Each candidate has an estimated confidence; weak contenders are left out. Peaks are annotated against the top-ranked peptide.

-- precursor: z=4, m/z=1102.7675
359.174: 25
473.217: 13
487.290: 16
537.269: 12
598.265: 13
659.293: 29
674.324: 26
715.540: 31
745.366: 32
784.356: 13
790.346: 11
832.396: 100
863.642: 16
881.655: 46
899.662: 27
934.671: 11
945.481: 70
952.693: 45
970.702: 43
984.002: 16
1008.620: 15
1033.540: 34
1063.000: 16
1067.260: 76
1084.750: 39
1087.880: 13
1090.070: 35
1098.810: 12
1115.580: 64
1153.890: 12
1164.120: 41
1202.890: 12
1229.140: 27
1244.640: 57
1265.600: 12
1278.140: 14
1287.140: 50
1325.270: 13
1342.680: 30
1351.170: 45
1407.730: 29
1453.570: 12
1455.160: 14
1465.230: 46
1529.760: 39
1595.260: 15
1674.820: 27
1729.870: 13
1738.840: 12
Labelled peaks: 537.269 -> y4, 674.324 -> y5, 745.366 -> y6, 832.396 -> y7, 945.481 -> y8, 1115.580 -> y10, 1244.640 -> y11, 984.002 -> y17^2, 1033.540 -> y18^2, 1090.070 -> y19^2, 1229.140 -> y21^2, 1351.170 -> y23^2, 1407.730 -> y24^2, 1465.230 -> y25^2, 1529.760 -> y26^2, 1595.260 -> y27^2, 1738.840 -> y30^2, 1278.140 -> y22-17^2, 1342.680 -> y23-17^2, 598.265 -> b6-17, 784.356 -> b7-17, 359.174 -> int. PFN, 473.217 -> int. PFNN, 659.293 -> int. PFNNW
Likeliest peptide: AAPFNNWMESAMEDLQ(+0.98)DMFIVHTIEEIEGLISAHDQFK
P(correct): 40%
Alternative assignments: AAPFNNWMESAMEDLQDMFIVHTIEEIEGLISAHDQFK as its M+1 isotope (35%)

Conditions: Sample from Mus musculus. Sample conditions: material: brain. The protease used was trypsin. Data acquired on Q Exactive.